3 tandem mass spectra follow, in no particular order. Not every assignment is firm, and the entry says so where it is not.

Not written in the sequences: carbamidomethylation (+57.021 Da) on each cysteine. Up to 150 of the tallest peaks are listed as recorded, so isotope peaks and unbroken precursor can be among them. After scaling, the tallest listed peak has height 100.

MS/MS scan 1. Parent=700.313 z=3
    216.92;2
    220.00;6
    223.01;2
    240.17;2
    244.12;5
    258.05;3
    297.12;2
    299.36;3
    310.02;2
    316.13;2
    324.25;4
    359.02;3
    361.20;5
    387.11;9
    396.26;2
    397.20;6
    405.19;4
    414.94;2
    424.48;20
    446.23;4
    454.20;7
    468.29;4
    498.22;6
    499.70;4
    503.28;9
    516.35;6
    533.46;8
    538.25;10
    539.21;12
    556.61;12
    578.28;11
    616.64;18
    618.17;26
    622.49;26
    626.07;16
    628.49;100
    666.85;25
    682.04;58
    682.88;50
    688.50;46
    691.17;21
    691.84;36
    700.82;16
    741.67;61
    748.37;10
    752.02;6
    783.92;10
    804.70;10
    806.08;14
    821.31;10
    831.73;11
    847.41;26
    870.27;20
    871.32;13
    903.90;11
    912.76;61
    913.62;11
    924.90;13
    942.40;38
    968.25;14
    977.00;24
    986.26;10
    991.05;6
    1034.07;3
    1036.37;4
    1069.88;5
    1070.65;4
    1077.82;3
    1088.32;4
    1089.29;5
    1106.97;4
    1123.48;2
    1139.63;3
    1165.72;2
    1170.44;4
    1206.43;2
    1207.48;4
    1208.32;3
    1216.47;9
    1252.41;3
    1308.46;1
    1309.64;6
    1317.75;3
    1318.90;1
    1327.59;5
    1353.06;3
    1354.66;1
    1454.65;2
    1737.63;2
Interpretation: TDGSQ(deam)KTESSTEGKEQEEK, probability 50%; else something else, probability 50%
Matched peaks:
| m/z | ion |
|---|---|
| 405.19 | y3 |
| 533.46 | y4 |
| 847.41 | y7 |
| 539.21 | y9++ |
| 691.17 | y12++ |
| 741.67 | y13++ |
| 870.27 | y15++ |
| 942.40 | y17++ |
| 628.49 | y17+++ |
| 666.85 | y18+++ |
| 216.92 | b2 |
| 361.20 | b4 |
| 618.17 | b6 |
| 468.29 | b9++ |
| 1123.48 | b11 |
| 1252.41 | b12 |
| 1309.64 | b13 |
| 783.92 | b15++ |
| 912.76 | b17++ |
| 977.00 | b18++ |
| 387.11 | y3-H2O |
| 516.35 | y4-NH3 |
| 682.04 | y12-H2O++ |
| 622.49 | y17-H2O+++ |
| 424.48 | y7++ or b8++ |

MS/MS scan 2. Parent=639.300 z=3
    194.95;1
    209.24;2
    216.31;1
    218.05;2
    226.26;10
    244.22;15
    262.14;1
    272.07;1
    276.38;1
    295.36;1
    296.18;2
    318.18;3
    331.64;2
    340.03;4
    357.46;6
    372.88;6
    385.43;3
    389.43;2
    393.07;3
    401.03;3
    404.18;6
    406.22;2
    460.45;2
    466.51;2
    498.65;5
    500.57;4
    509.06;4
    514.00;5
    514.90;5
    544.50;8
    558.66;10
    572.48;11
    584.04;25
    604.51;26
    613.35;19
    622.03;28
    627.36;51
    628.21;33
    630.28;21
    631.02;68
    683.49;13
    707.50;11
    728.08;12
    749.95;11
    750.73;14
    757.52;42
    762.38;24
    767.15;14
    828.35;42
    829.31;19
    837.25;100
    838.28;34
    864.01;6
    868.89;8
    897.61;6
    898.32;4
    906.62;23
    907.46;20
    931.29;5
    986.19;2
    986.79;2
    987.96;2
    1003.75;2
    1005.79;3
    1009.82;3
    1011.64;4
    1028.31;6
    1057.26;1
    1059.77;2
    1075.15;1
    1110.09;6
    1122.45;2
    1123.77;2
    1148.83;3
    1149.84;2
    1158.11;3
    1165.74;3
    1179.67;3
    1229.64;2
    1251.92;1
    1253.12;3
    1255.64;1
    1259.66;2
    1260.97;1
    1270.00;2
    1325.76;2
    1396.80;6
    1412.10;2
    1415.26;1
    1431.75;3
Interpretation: unidentified

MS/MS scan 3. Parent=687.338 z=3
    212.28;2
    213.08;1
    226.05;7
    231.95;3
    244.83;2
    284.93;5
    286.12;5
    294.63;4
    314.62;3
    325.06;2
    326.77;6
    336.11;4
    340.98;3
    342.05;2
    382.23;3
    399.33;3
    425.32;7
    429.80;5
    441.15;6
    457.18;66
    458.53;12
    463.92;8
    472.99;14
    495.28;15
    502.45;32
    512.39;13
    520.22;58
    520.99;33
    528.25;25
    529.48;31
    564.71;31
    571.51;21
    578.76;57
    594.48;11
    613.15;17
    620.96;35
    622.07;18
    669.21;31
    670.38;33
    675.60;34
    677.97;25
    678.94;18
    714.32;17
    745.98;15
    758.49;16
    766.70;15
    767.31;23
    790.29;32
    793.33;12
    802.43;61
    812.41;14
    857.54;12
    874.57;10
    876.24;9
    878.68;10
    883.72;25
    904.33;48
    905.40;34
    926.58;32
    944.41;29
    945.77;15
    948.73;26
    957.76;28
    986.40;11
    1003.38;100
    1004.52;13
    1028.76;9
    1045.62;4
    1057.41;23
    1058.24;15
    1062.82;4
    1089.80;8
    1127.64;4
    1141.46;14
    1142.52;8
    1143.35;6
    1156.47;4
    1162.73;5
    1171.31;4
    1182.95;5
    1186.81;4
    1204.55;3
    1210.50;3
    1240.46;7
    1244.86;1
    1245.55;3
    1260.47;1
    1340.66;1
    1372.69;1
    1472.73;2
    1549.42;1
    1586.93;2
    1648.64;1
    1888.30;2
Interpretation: RLEDLSE(me)SIVNDFAYM(ox)K, probability 85%; else something else, probability 15%
Matched peaks:
| m/z | ion |
|---|---|
| 457.18 | y3 |
| 528.25 | y4 |
| 790.29 | y6 |
| 904.33 | y7 |
| 1003.38 | y8 |
| 502.45 | y8++ |
| 399.33 | b3 |
| 314.62 | b5++ |
| 714.32 | b6 |
| 944.41 | b8 |
| 472.99 | b8++ |
| 1057.41 | b9 |
| 529.48 | b9++ |
| 1156.47 | b10 |
| 578.76 | b10++ |
| 767.31 | b13++ |
| 802.43 | b14++ |
| 883.72 | b15++ |
| 957.76 | b16++ |
| 986.40 | y8-NH3 |
| 382.23 | b3-NH3 |
| 463.92 | b8-H2O++ |
| 520.22 | b9-H2O++ |
| 793.33 | b14-H2O++ |
| 948.73 | b16-H2O++ or b16-NH3++ |
| 905.40 | y7 13C |
| 1004.52 | y8 13C |
| 1058.24 | b9 13C |

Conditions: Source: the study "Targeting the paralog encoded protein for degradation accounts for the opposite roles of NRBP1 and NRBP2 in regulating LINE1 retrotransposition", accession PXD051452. Organism of origin: Homo sapiens. The proteins were cleaved with trypsin. Fragment m/z values are accurate only to about 0.5.